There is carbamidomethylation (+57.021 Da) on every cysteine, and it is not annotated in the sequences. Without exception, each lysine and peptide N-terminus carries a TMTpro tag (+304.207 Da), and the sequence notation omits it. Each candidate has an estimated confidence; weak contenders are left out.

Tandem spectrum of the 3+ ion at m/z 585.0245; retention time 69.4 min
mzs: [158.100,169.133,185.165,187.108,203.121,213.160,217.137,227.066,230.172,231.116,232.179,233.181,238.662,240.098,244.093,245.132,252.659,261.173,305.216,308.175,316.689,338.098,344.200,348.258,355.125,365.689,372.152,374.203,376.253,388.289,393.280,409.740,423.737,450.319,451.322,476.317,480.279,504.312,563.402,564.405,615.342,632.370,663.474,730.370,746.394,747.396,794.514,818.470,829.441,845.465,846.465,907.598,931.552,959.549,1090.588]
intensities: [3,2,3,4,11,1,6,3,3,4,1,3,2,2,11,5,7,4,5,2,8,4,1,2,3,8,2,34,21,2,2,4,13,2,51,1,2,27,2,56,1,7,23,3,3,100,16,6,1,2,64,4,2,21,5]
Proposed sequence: AQQDVIMVLK (confidence 99%)
Elemental formula: C66[13C]14H139N15[15N]4O21S
Calculated monoisotopic mass: 1752.0465 Da
Mass error: +3.0 ppm
Bonds covered: 9 of 9
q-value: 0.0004
Source protein: Lipopolysaccharide-responsive and beige-like anchor protein (LRBA, P50851)
Taxon: Homo sapiens
Neutral mass: 1752.052 Da
Order not fixed by the main ion series: none
Fragment annotation: [(451.322, "y1 +K"), (564.405, "y2 +L"), (663.474, "y3 +V"), (794.514, "y4 +M"), (907.598, "y5 +I"), (376.253, "b1 +A"), (504.312, "b2 +Q"), (632.370, "b3 +Q"), (747.396, "b4 +D"), (846.465, "b5 +V"), (959.549, "b6 +I"), (1090.588, "b7 +M"), (615.342, "b3-NH3"), (730.370, "b4-NH3"), (829.441, "b5-NH3"), (348.258, "a1"), (476.317, "a2"), (818.470, "a5"), (931.552, "a6"), (185.165, "internal VI-CO"), (203.121, "internal MV-CO"), (213.160, "internal VI"), (217.137, "internal IM-CO"), (231.116, "internal MV"), (244.093, "internal QD"), (245.132, "internal IM"), (344.200, "internal VIM"), (372.152, "internal QQD"), (305.216, "tag ion")]

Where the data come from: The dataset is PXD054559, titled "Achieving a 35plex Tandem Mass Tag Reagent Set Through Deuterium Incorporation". Sample organism: Homo sapiens. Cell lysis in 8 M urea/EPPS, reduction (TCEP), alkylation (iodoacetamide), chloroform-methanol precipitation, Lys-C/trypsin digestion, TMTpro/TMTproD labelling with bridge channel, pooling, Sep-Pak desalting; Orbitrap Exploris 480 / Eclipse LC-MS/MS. Experimental condition: material: cells. Peptides were generated by digestion with trypsin. Precursors were fragmented using HCD.